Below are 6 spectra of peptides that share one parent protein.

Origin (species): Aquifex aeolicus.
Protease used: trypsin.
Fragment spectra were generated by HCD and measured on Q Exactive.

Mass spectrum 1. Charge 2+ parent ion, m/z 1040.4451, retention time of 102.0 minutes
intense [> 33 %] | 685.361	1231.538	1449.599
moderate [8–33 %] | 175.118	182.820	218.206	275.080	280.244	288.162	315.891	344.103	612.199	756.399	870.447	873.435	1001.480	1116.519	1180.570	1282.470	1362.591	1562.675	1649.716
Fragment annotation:
175.118  y1
685.361  y6
756.399  y7
870.447  y8
1001.480  y9
1116.519  y10
1231.538  y11
1362.591  y12
1449.599  y13
1562.675  y14
1649.716  y15
275.080  NC[+57.0215] internal
Putative IDs:
1. GVNC[+57.0215]SISMDDMNAPVNAER	99%

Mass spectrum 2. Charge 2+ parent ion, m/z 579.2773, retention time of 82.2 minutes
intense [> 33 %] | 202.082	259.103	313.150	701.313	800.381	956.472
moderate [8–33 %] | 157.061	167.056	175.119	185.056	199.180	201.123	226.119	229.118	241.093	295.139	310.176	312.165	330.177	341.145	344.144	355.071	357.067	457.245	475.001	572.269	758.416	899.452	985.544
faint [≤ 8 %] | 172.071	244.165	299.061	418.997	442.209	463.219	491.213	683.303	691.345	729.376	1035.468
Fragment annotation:
310.176  y2
572.269  y4
800.381  y6
899.452  y7
956.472  y8
202.082  b2
259.103  b3
457.245  b5
701.313  b7
185.056  b2-NH3
241.093  b3-H2O
341.145  b4-NH3
683.303  b7-H2O
172.071  NG internal
201.123  VE-CO internal
229.118  VE internal
344.144  VED internal
491.213  VEDF internal
Putative IDs:
1. SNGVVEDFYK	99%

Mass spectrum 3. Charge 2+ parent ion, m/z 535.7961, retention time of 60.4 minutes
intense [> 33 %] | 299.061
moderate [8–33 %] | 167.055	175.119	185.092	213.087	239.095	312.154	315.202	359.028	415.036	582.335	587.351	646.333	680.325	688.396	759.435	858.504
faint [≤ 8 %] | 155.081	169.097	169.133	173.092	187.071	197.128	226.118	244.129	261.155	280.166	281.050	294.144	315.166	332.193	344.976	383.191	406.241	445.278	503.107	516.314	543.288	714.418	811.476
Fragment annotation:
261.155  y2
332.193  y3
445.278  y4
516.314  y5
587.351  y6
688.396  y7
759.435  y8
858.504  y9
213.087  b2
312.154  b3
383.191  b4
244.129  y2-NH3
315.166  y3-NH3
294.144  b3-H2O
185.092  a2
Putative IDs:
1. DPVATAALANK	99%

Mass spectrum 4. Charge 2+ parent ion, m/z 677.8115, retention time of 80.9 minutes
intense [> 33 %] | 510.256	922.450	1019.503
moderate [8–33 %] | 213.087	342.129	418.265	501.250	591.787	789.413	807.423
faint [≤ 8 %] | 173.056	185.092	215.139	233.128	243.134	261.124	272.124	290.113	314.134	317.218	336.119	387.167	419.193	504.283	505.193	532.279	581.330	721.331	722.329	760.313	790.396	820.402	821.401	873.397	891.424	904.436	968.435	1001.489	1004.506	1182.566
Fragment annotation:
317.218  y3
418.265  y4
581.330  y5
807.423  y7
922.450  y8
1019.503  y9
510.256  y9^2
1182.566  y10
591.787  y10^2
173.056  b2
336.119  b3
789.413  y7-H2O
790.396  y7-NH3
904.436  y8-H2O
1001.489  y9-H2O
501.250  y9-H2O^2
185.092  PD-CO internal
213.087  PD internal
233.128  YP-CO internal
261.124  YP internal
342.129  PDE internal
419.193  PYTG internal
505.193  YPDE internal
532.279  PYTGI internal
Putative IDs:
1. GDYPDEPYTGIK	99%

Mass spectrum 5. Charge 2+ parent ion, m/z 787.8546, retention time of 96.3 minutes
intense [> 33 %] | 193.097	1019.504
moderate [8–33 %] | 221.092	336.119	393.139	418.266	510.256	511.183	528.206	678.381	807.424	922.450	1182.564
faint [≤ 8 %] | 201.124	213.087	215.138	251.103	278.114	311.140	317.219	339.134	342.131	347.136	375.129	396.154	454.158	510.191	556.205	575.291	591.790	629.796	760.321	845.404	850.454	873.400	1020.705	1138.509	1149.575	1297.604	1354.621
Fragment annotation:
317.219  y3
418.266  y4
678.381  y6
807.424  y7
922.450  y8
1019.504  y9
510.256  y9^2
1182.564  y10
591.790  y10^2
1297.604  y11
1354.621  y12
221.092  b2
278.114  b3
393.139  b4
556.205  b5
375.129  b4-H2O
193.097  a2
528.206  a5
213.087  PD internal
336.119  YGD internal
342.131  PDE internal
Putative IDs:
1. GYGDYPDEPYTGIK	99%

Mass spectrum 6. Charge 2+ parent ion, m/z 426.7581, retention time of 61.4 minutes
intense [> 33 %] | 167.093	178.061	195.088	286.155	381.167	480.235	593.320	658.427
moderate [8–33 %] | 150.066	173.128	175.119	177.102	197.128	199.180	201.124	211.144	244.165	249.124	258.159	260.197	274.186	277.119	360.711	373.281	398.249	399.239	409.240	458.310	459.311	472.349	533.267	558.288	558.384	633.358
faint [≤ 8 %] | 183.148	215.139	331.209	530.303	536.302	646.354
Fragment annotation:
260.197  y2
373.281  y3
472.349  y4
658.427  y5
398.249  y6^2
195.088  b2
381.167  b3
480.235  b4
593.320  b5
167.093  a2
258.159  WV-CO internal
286.155  WV internal
399.239  WVI internal
536.302  HWVI internal
Putative IDs:
1. GHWVIIK	98%

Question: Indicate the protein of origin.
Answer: Hydrogenase large subunit (mbhL1, O66895).

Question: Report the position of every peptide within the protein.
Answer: DPVATAALANK (127-137), GVNCSISMDDMNAPVNAER (244-262), GYGDYPDEPYTGIK (311-324), GDYPDEPYTGIK (313-324), SNGVVEDFYK (336-345), GHWVIIK (544-550).

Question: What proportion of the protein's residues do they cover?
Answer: They cover 10% of the protein, 61 of its 633 residues.